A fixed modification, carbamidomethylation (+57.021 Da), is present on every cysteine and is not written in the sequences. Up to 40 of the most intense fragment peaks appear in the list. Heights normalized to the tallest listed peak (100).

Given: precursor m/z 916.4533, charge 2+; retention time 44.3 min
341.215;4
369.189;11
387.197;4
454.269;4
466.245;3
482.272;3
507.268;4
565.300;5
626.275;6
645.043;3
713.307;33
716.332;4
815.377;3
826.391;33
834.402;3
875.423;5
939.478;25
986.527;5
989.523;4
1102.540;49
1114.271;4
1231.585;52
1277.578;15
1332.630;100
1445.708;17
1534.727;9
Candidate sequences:
1. EGLSLTEYIISCYGAR (99%)
Modifications: only the fixed ones
Molecular formula: C80H126N20O27S
Monoisotopic mass: 1830.8822 Da
Share of listed intensity explained: 79%
Backbone bonds with an ion: 9 of 15
Species: Arabidopsis thaliana
Stretches of unproven order: E1-S4, Y13-R16
What each peak is:
341.215;4 (unassigned)
369.189;11 (unassigned)
387.197;4 (unassigned)
454.269;4 (unassigned)
466.245;3 (y4)
482.272;3 (unassigned)
507.268;4 (unassigned)
565.300;5 (unassigned)
626.275;6 (y5)
645.043;3 (unassigned)
713.307;33 (y6)
716.332;4 (unassigned)
815.377;3 (unassigned)
826.391;33 (y7)
834.402;3 (unassigned)
875.423;5 (b8-H2O)
939.478;25 (y8)
986.527;5 (unassigned)
989.523;4 (unassigned)
1102.540;49 (y9)
1114.271;4 (unassigned)
1231.585;52 (y10)
1277.578;15 (unassigned)
1332.630;100 (y11)
1445.708;17 (y12)
1534.727;9 (unassigned)

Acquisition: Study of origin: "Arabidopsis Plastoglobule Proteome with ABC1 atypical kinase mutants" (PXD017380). The sample originates from Arabidopsis thaliana. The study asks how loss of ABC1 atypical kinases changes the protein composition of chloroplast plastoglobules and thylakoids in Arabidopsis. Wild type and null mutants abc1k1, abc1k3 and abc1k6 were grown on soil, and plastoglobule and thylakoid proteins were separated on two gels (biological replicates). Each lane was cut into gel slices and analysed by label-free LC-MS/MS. Conditions of this sample: strain: Col-0; time: 2.5 weeks growth; medium: soil, 16 hour photoperiod. The peptides result from digestion with trypsin. The data come from Q Exactive.